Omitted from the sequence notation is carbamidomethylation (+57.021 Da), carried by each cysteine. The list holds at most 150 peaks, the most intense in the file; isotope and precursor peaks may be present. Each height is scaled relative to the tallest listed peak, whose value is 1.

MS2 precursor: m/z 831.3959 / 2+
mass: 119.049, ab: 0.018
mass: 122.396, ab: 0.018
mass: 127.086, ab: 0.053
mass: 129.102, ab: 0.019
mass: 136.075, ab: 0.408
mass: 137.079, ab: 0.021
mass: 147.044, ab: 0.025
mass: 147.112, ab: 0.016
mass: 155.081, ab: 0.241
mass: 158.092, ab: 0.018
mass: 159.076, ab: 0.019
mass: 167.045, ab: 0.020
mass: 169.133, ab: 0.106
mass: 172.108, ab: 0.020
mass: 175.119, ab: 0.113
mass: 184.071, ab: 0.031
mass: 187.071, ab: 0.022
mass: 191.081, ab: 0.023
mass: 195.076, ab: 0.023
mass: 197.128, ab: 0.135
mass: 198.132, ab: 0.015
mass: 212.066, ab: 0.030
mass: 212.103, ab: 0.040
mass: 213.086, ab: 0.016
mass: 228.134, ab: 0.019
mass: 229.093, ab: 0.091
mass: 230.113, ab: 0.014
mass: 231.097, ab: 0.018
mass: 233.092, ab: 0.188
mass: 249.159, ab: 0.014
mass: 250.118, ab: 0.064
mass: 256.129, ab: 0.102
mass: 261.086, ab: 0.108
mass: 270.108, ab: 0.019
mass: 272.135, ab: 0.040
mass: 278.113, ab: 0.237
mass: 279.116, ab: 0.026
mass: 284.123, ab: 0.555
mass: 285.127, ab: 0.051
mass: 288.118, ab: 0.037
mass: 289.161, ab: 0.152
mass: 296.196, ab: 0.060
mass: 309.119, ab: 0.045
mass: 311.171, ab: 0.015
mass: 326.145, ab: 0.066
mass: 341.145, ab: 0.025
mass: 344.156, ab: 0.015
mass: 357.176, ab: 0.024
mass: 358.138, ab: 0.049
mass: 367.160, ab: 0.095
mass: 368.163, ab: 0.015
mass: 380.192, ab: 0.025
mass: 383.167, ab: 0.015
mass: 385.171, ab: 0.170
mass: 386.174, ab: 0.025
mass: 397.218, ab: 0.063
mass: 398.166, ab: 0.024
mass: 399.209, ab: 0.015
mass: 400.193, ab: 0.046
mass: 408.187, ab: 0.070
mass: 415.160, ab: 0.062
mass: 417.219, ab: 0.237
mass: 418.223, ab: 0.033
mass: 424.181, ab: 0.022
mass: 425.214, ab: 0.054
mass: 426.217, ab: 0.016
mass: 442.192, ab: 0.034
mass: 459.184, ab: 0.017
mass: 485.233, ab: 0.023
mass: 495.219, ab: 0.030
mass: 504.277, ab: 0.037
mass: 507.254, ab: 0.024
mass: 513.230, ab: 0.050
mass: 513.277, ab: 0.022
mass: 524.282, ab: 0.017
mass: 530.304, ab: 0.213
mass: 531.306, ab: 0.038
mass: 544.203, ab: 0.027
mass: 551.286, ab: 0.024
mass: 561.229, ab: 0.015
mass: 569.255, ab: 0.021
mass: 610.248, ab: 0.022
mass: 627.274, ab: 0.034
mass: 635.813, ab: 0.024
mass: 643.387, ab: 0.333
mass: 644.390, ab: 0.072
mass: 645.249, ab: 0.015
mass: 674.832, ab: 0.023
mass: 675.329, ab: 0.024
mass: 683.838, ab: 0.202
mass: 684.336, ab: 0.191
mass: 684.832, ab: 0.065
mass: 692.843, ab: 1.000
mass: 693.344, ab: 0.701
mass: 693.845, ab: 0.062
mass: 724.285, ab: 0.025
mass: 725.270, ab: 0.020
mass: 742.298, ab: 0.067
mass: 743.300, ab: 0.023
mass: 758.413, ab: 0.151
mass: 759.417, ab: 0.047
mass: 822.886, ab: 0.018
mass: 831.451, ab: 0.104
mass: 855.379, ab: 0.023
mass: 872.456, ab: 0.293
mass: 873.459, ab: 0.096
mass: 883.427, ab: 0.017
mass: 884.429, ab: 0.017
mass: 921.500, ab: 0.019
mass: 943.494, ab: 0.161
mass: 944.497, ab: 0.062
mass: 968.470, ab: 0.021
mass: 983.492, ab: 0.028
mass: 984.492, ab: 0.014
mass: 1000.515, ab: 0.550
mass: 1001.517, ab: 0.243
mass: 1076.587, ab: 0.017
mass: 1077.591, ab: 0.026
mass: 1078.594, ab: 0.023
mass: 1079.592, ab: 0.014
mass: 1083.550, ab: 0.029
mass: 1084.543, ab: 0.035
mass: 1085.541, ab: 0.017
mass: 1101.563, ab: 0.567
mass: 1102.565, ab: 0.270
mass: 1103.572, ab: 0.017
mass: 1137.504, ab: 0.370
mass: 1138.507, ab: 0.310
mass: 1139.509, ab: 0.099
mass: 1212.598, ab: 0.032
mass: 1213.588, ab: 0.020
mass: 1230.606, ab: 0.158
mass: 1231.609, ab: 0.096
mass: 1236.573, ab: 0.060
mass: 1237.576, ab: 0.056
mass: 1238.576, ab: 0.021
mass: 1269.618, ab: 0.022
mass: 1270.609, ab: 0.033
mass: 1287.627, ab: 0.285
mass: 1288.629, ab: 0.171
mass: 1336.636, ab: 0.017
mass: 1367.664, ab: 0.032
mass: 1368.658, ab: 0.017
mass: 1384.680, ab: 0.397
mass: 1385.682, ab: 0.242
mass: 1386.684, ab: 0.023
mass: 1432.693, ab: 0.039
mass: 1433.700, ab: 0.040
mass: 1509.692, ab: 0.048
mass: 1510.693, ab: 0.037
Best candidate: YNPGETGANDLLQNR, confident
Modified residues: none
Theoretical neutral mass: 1660.7805 Da
Precursor error: -2.0 ppm
Intensity explained: 75%
Bonds covered: 13 of 14
Order taken from the database: Y1-N2
Assignments: 127.086 [int PG-CO], 136.075 [immonium Y], 137.079 [immonium Y 13C], 155.081 [int PG], 158.092 [y1-NH3], 159.076 [int TG], 175.119 [y1], 187.071 [int GE], 212.103 [int NP], 213.086 [int ET-H2O], 230.113 [int TGA], 231.097 [int ET], 250.118 [a2], 261.086 [b2-NH3], 270.108 [int GET-H2O], 272.135 [y2-NH3], 278.113 [b2], 279.116 [b2 13C], 284.123 [int PGE], 285.127 [int PGE 13C], 288.118 [int GET], 289.161 [y2], 344.156 [int TGAN], 358.138 [b3-NH3], 385.171 [int PGET], 386.174 [int PGET 13C], 398.166 [int NPGE], 399.209 [y3-H2O], 400.193 [y3-NH3], 415.160 [b4-NH3], 417.219 [y3], 418.223 [y3 13C], 442.192 [int PGETG], 513.230 [int PGETGA], 513.277 [y4-NH3], 530.304 [y4], 531.306 [y4 13C], 544.203 [b5-NH3], 551.286 [y10++], 561.229 [b5], 643.387 [y5], 644.390 [y5 13C], 645.249 [b6-NH3], 683.838 [y13-H2O++], 684.336 [y13-H2O++ 13C], 684.832 [y13-H2O++ 13C2], 692.843 [y13++], 693.344 [y13++ 13C], 693.845 [y13++ 13C2], 758.413 [y6], 759.417 [y6 13C], 822.886 [parent-NH3++], 872.456 [y7], 873.459 [y7 13C], 943.494 [y8], 944.497 [y8 13C], 983.492 [y9-NH3], 984.492 [y9-NH3 13C], 1000.515 [y9], 1001.517 [y9 13C], 1083.550 [y10-H2O], 1084.543 [y10-NH3], 1085.541 [y10-NH3 13C], 1101.563 [y10], 1102.565 [y10 13C], 1103.572 [y10 13C2], 1212.598 [y11-H2O], 1230.606 [y11], 1231.609 [y11 13C], 1269.618 [y12-H2O], 1270.609 [y12-NH3], 1287.627 [y12], 1288.629 [y12 13C], 1367.664 [y13-NH3], 1368.658 [y13-NH3 13C], 1384.680 [y13], 1385.682 [y13 13C], 1386.684 [y13 13C2]

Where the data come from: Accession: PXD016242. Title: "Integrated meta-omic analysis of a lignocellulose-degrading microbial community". Experimental condition: organism: SEM1b microbial consortium (Ruminiclostridium thermocellum, Coprothermobacter proteolyticus, Methanothermobacter thermautotrophicus and others); material: cells from culture; medium: spruce cellulose medium; time: 18 h. Protease used: trypsin. Instrument: Q Exactive, HCD.